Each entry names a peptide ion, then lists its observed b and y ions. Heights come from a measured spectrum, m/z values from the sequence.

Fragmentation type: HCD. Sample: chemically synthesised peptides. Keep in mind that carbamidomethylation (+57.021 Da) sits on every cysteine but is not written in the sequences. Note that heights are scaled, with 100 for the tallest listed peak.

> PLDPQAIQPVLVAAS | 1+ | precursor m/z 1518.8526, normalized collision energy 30
<pre>
326.171 Th, 28 [b3]
423.224 Th, 6 [b4]
551.282 Th, 18 [b5]
622.320 Th, 69 [b6]
656.398 Th, 12 [y7]
735.404 Th, 76 [b7]
784.456 Th, 9 [y8]
863.462 Th, 100 [b8]
960.515 Th, 6 [b9]
1059.583 Th, 17 [b10]
1172.667 Th, 15 [b11]
1193.689 Th, 6 [y12]
1271.736 Th, 13 [b12]
1342.773 Th, 6 [b13]
</pre>

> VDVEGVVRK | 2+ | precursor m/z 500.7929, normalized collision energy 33
<pre>
147.113 Th, 12 [y1]
215.103 Th, 55 [b2]
279.690 Th, 2 [y5++]
303.214 Th, 9 [y2]
314.171 Th, 12 [b3]
344.211 Th, 9 [y6++]
393.745 Th, 29 [y7++]
402.282 Th, 13 [y3]
443.214 Th, 2 [b4]
451.259 Th, 23 [y8++]
501.351 Th, 12 [y4]
558.372 Th, 100 [y5]
599.304 Th, 2 [b6]
687.415 Th, 100 [y6]
786.483 Th, 52 [y7]
854.473 Th, 2 [b8]
901.510 Th, 47 [y8]
</pre>

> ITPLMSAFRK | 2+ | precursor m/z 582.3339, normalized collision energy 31
<pre>
147.113 Th, 8 [y1]
215.139 Th, 14 [b2]
303.214 Th, 1 [y2]
312.192 Th, 1 [b3]
370.200 Th, 3 [y6++]
426.742 Th, 4 [y7++]
450.282 Th, 1 [y3]
475.268 Th, 100 [y8++]
521.319 Th, 4 [y4]
525.792 Th, 15 [y9++]
608.352 Th, 25 [y5]
739.392 Th, 52 [y6]
852.476 Th, 18 [y7]
949.529 Th, 51 [y8]
1050.576 Th, 1 [y9]
</pre>

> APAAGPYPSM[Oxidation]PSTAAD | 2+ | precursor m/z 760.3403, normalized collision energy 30
<pre>
134.045 Th, 4 [y1]
169.097 Th, 4 [b2]
205.082 Th, 19 [y2]
240.134 Th, 13 [b3]
276.119 Th, 5 [y3]
311.171 Th, 9 [b4]
368.193 Th, 8 [b5]
377.167 Th, 3 [y4]
561.251 Th, 26 [y6]
628.309 Th, 38 [b7]
725.362 Th, 3 [b8]
812.394 Th, 11 [b9]
892.372 Th, 5 [y9]
959.429 Th, 100 [b10]
1143.514 Th, 3 [b12]
1315.599 Th, 4 [b14]
</pre>

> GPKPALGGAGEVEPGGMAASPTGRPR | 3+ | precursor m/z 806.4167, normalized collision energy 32
<pre>
155.081 Th, 19 [b2]
175.119 Th, 1 [y1]
272.172 Th, 3 [y2]
283.176 Th, 13 [b3]
380.229 Th, 1 [b4]
451.266 Th, 1 [b5]
564.350 Th, 5 [b6]
627.822 Th, 18 [y13++]
683.395 Th, 2 [y6]
692.344 Th, 2 [y14++]
741.878 Th, 4 [y15++]
770.427 Th, 1 [y7]
806.399 Th, 46 [y16++]
834.910 Th, 4 [y17++]
870.428 Th, 2 [y18++]
898.939 Th, 8 [y19++]
927.450 Th, 31 [y20++]
935.495 Th, 1 [b11]
983.992 Th, 12 [y21++]
1019.510 Th, 9 [y22++]
1068.037 Th, 100 [y23++]
1132.084 Th, 4 [y24++]
1163.605 Th, 3 [b13]
1254.637 Th, 7 [y13]
</pre>

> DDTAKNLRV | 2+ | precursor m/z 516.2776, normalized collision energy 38
<pre>
118.086 Th, 11 [y1]
231.061 Th, 68 [b2]
274.187 Th, 14 [y2]
315.208 Th, 13 [y5++]
332.109 Th, 31 [b3]
350.727 Th, 12 [y6++]
387.271 Th, 19 [y3]
401.251 Th, 26 [y7++]
457.738 Th, 13 [b8++]
458.764 Th, 17 [y8++]
501.314 Th, 94 [y4]
629.409 Th, 100 [y5]
700.446 Th, 76 [y6]
801.494 Th, 39 [y7]
</pre>

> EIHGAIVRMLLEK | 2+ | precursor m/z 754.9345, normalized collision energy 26
<pre>
147.113 Th, 9 [y1]
276.155 Th, 14 [y2]
380.193 Th, 23 [b3]
389.239 Th, 9 [y3]
437.214 Th, 5 [b4]
508.251 Th, 5 [b5]
560.818 Th, 9 [b10++]
617.360 Th, 9 [b11++]
621.336 Th, 9 [b6]
633.871 Th, 100 [y11++]
681.882 Th, 36 [b12++]
690.413 Th, 18 [y12++]
789.465 Th, 9 [y6]
888.534 Th, 9 [y7]
1001.618 Th, 9 [y8]
1072.655 Th, 9 [y9]
1120.630 Th, 14 [b10]
1129.676 Th, 36 [y10]
1233.714 Th, 14 [b11]
1362.756 Th, 14 [b12]
</pre>

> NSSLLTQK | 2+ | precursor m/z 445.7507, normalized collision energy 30
<pre>
147.113 Th, 36 [y1]
202.082 Th, 50 [b2]
275.171 Th, 21 [y2]
301.697 Th, 3 [y5++]
376.219 Th, 82 [y3]
402.198 Th, 4 [b4]
489.303 Th, 82 [y4]
602.387 Th, 64 [y5]
689.419 Th, 100 [y6]
776.451 Th, 36 [y7]
</pre>

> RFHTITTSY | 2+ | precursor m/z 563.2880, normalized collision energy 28
<pre>
182.081 Th, 57 [y1]
269.113 Th, 100 [y2]
271.645 Th, 14 [b4++]
304.177 Th, 6 [b2]
328.187 Th, 24 [b5++]
370.161 Th, 19 [y3]
378.711 Th, 43 [b6++]
429.235 Th, 36 [b7++]
441.236 Th, 26 [b3]
471.209 Th, 17 [y4]
472.751 Th, 28 [b8++]
542.283 Th, 28 [b4]
584.293 Th, 2 [y5]
655.367 Th, 96 [b5]
685.340 Th, 2 [y6]
756.415 Th, 58 [b6]
822.399 Th, 5 [y7]
857.463 Th, 52 [b7]
944.495 Th, 27 [b8]
</pre>

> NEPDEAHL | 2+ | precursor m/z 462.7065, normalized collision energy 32
<pre>
244.093 Th, 24 [b2]
269.161 Th, 58 [y2]
340.198 Th, 19 [y3]
341.164 Th, 54 [y6++]
469.241 Th, 17 [y4]
584.267 Th, 32 [y5]
681.320 Th, 100 [y6]
</pre>